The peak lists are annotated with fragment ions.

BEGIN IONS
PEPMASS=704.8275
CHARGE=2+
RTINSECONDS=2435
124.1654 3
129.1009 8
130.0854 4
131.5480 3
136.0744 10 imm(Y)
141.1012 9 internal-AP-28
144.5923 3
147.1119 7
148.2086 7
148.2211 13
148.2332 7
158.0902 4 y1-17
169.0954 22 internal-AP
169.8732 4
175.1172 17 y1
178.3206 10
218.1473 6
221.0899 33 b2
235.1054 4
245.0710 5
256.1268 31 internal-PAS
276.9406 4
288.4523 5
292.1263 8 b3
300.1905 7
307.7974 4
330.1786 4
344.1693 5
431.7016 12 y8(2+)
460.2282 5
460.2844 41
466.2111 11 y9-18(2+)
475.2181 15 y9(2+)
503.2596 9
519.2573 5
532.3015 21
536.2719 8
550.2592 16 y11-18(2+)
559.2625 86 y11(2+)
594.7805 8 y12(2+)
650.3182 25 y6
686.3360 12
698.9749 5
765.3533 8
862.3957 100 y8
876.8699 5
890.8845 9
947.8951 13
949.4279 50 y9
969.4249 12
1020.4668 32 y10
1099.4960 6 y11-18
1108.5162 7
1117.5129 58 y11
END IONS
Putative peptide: YGAPASPDFGSSPR (prob. 99%)
Theoretical neutral mass: 1407.6419 Da | Precursor error: -1.0 ppm | Measured neutral mass: 1407.640 Da

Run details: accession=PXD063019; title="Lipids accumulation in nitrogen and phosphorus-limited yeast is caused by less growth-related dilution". Organisms in this study: Yarrowia lipolytica and Rhodotorula toruloides. The sample: strain: IFO0880; material: cells; method: label-free data-dependent acquisition, Orbitrap Fusion Lumos. Peptides were produced with trypsin as the protease. Fragmentation type: HCD.